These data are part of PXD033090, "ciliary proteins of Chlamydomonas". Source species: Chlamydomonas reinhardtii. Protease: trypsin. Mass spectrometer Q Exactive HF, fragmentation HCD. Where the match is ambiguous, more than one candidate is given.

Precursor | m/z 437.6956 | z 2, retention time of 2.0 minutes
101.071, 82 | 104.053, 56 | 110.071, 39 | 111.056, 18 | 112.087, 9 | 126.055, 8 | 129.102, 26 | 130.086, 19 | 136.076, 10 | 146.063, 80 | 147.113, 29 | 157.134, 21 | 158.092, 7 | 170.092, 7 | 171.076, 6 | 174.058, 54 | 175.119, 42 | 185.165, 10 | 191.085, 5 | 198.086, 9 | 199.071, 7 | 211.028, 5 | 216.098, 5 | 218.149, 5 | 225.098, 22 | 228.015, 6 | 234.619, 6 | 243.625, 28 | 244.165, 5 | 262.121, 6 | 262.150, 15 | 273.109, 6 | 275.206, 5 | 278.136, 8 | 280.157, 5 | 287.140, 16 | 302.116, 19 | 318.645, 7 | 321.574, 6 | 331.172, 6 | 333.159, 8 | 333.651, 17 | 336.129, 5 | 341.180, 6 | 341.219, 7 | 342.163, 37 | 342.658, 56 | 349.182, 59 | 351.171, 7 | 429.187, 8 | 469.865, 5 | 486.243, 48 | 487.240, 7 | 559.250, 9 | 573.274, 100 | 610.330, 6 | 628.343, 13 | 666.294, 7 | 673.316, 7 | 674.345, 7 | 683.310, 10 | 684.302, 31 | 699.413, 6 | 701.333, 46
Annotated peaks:
y1 +R	175.119
y2 +S	262.150
y3 +S	349.182
y4 +H	486.243
y4^2	243.625
y5 +S	573.274
y5^2	287.140
y6 +Q	701.333
y6^2	351.171
b1 +(ac)-M	174.058
b2 +Q	302.116
y1-NH3	158.092
y3-H2O	331.172
y4-H2O^2	234.619
y5-H2O^2	278.136
y6-NH3	684.302
y6-H2O^2	342.163
y6-NH3^2	342.658
a1	146.063
precursor-NH3^2	429.187
int(QS-H2O)	198.086
int(QS)	216.098
int(SH)	225.098
immonium Q	101.071
immonium M	104.053
immonium H	110.071
immonium R-NH3	112.087
ID: (ac)-MQSHSSR
Probability: 0.99
PTMs: acetylation on the N-terminus
Chemical formula: C33H55N13O13S
Calculated monoisotopic mass: 873.3763 Da
Precursor mass error: +0.4 ppm
Matched intensity: 72%
Source protein: Radial spike protein 8 (RSP8, Q27YU6)
Location: 1-7
Measured neutral mass: 873.377 Da